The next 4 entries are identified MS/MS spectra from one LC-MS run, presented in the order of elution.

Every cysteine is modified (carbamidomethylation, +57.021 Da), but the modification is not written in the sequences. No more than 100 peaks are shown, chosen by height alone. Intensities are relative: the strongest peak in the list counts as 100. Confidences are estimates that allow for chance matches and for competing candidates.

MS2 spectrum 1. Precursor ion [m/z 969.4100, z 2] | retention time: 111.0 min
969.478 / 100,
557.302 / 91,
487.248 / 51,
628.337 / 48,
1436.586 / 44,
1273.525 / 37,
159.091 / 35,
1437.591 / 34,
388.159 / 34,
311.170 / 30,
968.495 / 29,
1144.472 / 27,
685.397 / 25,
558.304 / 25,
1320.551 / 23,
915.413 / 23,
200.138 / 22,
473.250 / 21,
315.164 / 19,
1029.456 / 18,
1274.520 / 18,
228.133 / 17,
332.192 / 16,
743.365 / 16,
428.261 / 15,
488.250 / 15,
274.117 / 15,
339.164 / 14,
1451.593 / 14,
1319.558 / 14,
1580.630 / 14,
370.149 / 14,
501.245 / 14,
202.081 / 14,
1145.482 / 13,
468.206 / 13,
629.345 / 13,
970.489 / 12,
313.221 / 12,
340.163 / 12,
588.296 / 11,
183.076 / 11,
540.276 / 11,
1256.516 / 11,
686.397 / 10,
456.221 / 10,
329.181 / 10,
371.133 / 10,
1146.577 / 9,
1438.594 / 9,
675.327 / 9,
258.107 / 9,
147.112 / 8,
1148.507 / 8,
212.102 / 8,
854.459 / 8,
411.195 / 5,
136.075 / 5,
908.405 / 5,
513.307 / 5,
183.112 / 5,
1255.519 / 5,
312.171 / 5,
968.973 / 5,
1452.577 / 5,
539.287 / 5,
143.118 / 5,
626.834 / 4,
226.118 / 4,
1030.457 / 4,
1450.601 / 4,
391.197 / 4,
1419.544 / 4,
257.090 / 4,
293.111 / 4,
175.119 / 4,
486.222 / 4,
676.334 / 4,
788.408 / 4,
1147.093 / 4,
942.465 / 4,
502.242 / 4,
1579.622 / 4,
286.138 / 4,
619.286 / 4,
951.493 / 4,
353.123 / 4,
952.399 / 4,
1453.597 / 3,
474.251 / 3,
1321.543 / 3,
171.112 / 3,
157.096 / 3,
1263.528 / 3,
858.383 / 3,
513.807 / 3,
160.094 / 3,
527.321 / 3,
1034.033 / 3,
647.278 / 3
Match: WSNIYEDNGDDAPQNAK with an M+1 precursor
Certainty: 90%
Modifications: none | Intensity explained: 53% | Order not fixed by the main ion series: W1-S2, P13-Q14, N15-A16
Labelled peaks: 147.112 is y1, 332.192 is y3, 557.302 is y5, 628.337 is y6, 743.365 is y7, 858.383 is y8, 915.413 is y9, 1029.456 is y10, 1144.472 is y11, 1273.525 is y12, 1436.586 is y13, 274.117 is b2, 388.159 is b3, 501.245 is b4, 200.138 is y2-H2O, 315.164 is y3-NH3, 540.276 is y5-NH3, 1255.519 is y12-H2O, 370.149 is b3-H2O, 371.133 is b3-NH3, 647.278 is b5-NH3, 473.250 is a4, 202.081 is SN internal, 226.118 is PQ internal, 228.133 is NI internal, 293.111 is YE internal, 391.197 is NIY internal, 411.195 is APQN internal, 136.075 is Y immonium, 159.091 is W immonium, 160.094 is W immonium 13C, 474.251 is a4 13C, 558.304 is y5 13C, 629.345 is y6 13C, 1030.457 is y10 13C, 1145.482 is y11 13C, 1256.516 is y12-H2O 13C, 1274.520 is y12 13C, 1437.591 is y13 13C, 1438.594 is y13 13C2

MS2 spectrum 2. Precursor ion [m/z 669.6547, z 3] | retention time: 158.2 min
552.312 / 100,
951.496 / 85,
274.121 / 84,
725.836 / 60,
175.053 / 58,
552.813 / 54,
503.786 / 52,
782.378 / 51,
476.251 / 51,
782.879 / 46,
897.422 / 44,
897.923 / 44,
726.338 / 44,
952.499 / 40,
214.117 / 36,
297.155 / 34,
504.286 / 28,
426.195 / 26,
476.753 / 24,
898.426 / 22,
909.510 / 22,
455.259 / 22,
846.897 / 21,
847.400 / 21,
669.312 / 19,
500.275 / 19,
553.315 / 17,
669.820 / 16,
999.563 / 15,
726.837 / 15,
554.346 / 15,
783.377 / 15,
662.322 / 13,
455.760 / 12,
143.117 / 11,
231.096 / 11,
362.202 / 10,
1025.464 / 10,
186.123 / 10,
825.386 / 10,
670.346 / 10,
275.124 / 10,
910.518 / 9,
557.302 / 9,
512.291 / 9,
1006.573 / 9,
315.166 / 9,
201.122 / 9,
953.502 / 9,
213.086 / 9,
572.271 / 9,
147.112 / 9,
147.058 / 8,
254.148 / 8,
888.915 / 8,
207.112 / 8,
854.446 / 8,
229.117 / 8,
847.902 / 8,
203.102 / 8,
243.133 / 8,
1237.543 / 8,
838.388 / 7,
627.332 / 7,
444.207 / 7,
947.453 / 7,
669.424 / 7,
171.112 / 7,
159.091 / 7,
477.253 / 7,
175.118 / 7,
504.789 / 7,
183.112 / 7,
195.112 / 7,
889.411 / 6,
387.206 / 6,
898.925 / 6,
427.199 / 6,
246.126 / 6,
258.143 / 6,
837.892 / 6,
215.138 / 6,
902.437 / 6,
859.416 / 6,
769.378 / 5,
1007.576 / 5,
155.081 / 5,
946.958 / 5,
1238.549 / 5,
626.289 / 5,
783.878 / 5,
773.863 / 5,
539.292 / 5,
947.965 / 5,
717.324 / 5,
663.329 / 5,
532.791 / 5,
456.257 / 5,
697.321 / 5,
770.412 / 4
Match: [Carbamyl]-AVTELGRPDAEYWNSQK
Certainty: 99%
Modifications: carbamylation on the N-terminus | Intensity explained: 40% | Order not fixed by the main ion series: P8-D9, A10-E11, W13-N14, S15-Q16
Labelled peaks: 147.112 is y1, 362.202 is y3, 662.322 is y5, 825.386 is y6, 1025.464 is y8, 1237.543 is y10, 697.321 is y11²⁺, 725.836 is y12²⁺, 782.378 is y13²⁺, 846.897 is y14²⁺, 897.422 is y15²⁺, 946.958 is y16²⁺, 214.117 is b2, 315.166 is b3, 444.207 is b4, 770.412 is b7, 258.143 is y2-NH3, 717.324 is y12-NH3²⁺, 773.863 is y13-NH3²⁺, 837.892 is y14-H2O²⁺, 838.388 is y14-NH3²⁺, 888.915 is y15-NH3²⁺, 297.155 is b3-H2O, 426.195 is b4-H2O, 186.123 is a2, 456.257 is ELGR internal, 159.091 is W immonium, 427.199 is b4-H2O 13C, 663.329 is y5 13C, 726.338 is y12²⁺ 13C, 726.837 is y12²⁺ 13C2, 782.879 is y13²⁺ 13C, 783.377 is y13²⁺ 13C2, 783.878 is y13²⁺ 13C3, 847.400 is y14²⁺ 13C, 847.902 is y14²⁺ 13C2, 889.411 is y15-NH3²⁺ 13C, 897.923 is y15²⁺ 13C, 898.426 is y15²⁺ 13C2, 898.925 is y15²⁺ 13C3, 947.453 is y16²⁺ 13C, 1238.549 is y10 13C

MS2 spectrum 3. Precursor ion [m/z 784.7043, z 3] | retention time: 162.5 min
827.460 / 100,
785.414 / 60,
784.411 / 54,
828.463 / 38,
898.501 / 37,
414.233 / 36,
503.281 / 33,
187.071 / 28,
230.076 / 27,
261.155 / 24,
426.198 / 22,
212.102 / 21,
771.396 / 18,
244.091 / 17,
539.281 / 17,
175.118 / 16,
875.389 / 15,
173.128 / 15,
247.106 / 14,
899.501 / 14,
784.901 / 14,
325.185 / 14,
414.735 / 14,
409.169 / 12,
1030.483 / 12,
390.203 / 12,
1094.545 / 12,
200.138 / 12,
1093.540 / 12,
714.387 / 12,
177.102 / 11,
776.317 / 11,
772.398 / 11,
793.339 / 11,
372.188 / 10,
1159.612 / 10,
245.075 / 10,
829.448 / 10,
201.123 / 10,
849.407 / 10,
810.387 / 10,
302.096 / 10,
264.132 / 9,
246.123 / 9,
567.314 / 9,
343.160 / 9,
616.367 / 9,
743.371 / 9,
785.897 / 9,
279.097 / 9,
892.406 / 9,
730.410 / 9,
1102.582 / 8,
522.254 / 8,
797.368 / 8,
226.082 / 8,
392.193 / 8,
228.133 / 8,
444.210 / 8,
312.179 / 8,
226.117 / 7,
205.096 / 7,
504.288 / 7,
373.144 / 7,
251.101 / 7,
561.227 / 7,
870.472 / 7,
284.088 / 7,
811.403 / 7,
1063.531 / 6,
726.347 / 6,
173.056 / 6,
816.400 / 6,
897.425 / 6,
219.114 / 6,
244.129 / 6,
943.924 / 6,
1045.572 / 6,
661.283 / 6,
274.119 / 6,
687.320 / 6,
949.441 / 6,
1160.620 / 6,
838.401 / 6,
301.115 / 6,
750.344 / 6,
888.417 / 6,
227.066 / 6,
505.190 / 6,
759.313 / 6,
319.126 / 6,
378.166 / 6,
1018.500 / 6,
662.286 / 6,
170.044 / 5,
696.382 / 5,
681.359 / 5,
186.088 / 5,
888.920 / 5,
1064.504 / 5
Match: [Carbamyl]-YGKDATNVGDEGGFAPNILENK
Certainty: 99%
Modifications: carbamylation on the N-terminus | Intensity explained: 43% | Order not fixed by the main ion series: Y1-K3, D4-N7, D10-E11, N21-K22
Labelled peaks: 261.155 is y2, 390.203 is y3, 503.281 is y4, 616.367 is y5, 730.410 is y6, 827.460 is y7, 414.233 is y7²⁺, 898.501 is y8, 1045.572 is y9, 1102.582 is y10, 1159.612 is y11, 392.193 is b3, 793.339 is b7, 892.406 is b8, 949.441 is b9, 244.129 is y2-NH3, 372.188 is y3-H2O, 771.396 is y15-H2O²⁺, 1064.504 is y21-H2O²⁺, 561.227 is b5-NH3, 661.283 is b6-H2O, 776.317 is b7-NH3, 875.389 is b8-NH3, 226.082 is EGG-H2O internal, 244.091 is EGG internal, 284.088 is GDE-H2O internal, 302.096 is GDE internal, 325.185 is PNI internal, 567.314 is PNILE internal, 681.359 is PNILEN internal, 414.735 is y7²⁺ 13C, 504.288 is y4 13C, 828.463 is y7 13C, 899.501 is y8 13C, 1160.620 is y11 13C

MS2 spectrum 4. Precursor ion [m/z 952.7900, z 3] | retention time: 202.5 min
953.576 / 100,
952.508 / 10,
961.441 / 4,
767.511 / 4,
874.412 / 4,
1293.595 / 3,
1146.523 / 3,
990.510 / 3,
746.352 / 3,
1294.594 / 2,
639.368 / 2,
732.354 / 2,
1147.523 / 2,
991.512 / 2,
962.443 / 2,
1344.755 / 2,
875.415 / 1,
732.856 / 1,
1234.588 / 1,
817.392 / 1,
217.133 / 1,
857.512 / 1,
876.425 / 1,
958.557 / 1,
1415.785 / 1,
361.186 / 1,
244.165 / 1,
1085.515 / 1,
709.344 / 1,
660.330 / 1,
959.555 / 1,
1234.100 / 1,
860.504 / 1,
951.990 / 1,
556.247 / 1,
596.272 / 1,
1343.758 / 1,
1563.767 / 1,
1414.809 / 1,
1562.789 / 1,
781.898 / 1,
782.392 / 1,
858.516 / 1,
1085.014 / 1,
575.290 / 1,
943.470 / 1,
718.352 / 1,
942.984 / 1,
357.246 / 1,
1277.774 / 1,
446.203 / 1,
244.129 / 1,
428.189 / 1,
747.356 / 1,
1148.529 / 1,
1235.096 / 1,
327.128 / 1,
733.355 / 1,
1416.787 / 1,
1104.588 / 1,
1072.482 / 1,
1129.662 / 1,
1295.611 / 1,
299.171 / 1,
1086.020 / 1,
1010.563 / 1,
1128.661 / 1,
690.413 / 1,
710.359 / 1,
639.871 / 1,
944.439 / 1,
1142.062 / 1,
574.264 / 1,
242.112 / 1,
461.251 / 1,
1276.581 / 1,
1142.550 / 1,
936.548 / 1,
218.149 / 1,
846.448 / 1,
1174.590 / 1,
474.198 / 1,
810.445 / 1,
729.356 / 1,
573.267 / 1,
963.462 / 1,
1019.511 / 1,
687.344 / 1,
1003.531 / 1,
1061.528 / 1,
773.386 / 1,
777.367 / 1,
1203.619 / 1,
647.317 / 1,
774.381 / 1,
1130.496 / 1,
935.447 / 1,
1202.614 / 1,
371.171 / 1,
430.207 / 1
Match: SGPFGQIFRPDNFVFGQSGAGNNWAKG with an M+1 precursor
Certainty: 90%
Modifications: none | Intensity explained: 26% | Order not fixed by the main ion series: S1-P3, F8-R9, P10-D11, N12-F13, G16-Q17, G21-N22, W24-G27
Labelled peaks: 461.251 is y4, 575.290 is y5, 746.352 is y7, 817.392 is y8, 874.412 is y9, 961.441 is y10, 1146.523 is y12, 1293.595 is y13, 1085.014 is y20²⁺, 1234.100 is y23²⁺, 242.112 is b3, 446.203 is b5, 574.264 is b6, 687.344 is b7, 990.510 is b9, 1202.614 is b11, 732.354 is b13²⁺, 1562.789 is b14, 781.898 is b14²⁺, 1072.482 is y11-NH3, 1276.581 is y13-NH3, 371.171 is b4-H2O, 428.189 is b5-H2O, 556.247 is b6-H2O, 773.386 is b14-NH3²⁺, 1174.590 is a11, 299.171 is GQI internal, 327.128 is PDN internal, 361.186 is NFV internal, 430.207 is PFGQ internal, 474.198 is PDNF internal, 573.267 is PDNFV internal, 732.856 is b13²⁺ 13C, 733.355 is b13²⁺ 13C2, 747.356 is y7 13C, 782.392 is b14²⁺ 13C, 875.415 is y9 13C, 876.425 is y9 13C2, 962.443 is y10 13C, 991.512 is b9 13C, 1085.515 is y20²⁺ 13C, 1086.020 is y20²⁺ 13C2, 1147.523 is y12 13C, 1148.529 is y12 13C2, 1203.619 is b11 13C, 1294.594 is y13 13C

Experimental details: Biological source: Homo sapiens. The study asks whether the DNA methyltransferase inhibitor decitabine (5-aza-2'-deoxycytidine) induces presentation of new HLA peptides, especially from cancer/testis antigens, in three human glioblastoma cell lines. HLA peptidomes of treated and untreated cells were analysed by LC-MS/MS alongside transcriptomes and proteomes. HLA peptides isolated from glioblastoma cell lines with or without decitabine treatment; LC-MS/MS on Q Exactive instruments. Fragmentation type: HCD.